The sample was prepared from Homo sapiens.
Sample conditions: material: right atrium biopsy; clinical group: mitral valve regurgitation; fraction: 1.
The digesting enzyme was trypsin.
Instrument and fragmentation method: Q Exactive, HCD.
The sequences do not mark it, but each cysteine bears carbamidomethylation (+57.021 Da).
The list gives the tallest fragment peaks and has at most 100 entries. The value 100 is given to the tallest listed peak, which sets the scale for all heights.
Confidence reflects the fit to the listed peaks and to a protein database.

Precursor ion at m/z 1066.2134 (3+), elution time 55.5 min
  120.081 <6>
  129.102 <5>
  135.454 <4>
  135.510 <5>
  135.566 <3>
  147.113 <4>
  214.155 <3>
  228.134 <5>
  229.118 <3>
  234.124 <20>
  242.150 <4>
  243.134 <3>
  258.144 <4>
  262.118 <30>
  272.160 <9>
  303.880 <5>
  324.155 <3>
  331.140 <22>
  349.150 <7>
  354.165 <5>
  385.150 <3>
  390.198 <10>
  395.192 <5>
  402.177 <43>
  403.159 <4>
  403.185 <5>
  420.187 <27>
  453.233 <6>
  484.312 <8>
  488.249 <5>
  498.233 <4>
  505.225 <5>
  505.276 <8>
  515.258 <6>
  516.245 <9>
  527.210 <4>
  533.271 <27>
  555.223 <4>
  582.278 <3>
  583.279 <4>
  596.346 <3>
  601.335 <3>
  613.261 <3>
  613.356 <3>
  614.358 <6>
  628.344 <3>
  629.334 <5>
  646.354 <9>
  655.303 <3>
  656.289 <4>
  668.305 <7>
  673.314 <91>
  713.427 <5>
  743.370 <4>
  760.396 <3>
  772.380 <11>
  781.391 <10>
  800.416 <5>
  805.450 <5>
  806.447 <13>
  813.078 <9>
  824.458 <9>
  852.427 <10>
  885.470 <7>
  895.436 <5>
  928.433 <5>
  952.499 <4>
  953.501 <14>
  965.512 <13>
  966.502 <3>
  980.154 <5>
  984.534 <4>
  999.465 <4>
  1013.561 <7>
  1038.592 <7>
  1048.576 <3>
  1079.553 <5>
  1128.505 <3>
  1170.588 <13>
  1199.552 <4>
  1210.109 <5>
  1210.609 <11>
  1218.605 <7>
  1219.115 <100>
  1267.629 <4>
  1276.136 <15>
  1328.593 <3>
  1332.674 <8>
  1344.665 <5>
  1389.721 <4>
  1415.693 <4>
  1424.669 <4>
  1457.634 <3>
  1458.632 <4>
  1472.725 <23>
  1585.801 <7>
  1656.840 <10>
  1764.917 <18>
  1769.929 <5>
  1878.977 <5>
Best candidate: NFSAIINPPQ[Deamidated]ACILAIGASEDKLVPADNEK, probability 95%
Elemental formula: C140H226N36O47S
Calculated mass: 3195.6122 Da
Precursor mass error: +1.9 ppm
Backbone bonds with an ion: 20 of 29
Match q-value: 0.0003
Species: Homo sapiens
Assignments: 1219.115 y23 2+, 673.314 y6, 402.177 b4-H2O, 262.118 b2, 533.271 b5, 420.187 b4, 1472.725 y14, 331.140 b3-H2O, 234.124 a2, 1276.136 y24 2+, 1170.588 y22 2+, 772.380 y7, 1210.609 y23-NH3 2+, 1656.840 y16, 390.198 y3, 646.354 b6, 272.160 internal-SAI, 516.245 b5-NH3, 505.276 a5, 1332.674 y25 2+, 1585.801 y15, 349.150 b3, 668.305 internal-PPQ[Deamidated]ACI, 1013.561 y9, 885.470 y8, 515.258 b5-H2O, 120.081 immonium F, 129.102 y1-H2O, 629.334 b6-NH3, 1344.665 y12, 1769.929 y17, 1210.109 y23-H2O 2+, 228.134 internal-IN, 505.225 y4, 395.192 internal-PPQ[Deamidated]A, 743.370 b7-NH3, 527.210 internal-PADNE, 555.223 internal-PPQ[Deamidated]AC, 656.289 y6-NH3, 1267.629 y24-NH3 2+, 1415.693 y13, 403.159 b4-NH3, 258.144 y2-H2O, 242.150 internal-AIG, 147.113 y1, 655.303 y6-H2O, 760.396 b7, 628.344 b6-H2O, 324.155 internal-PPQ[Deamidated]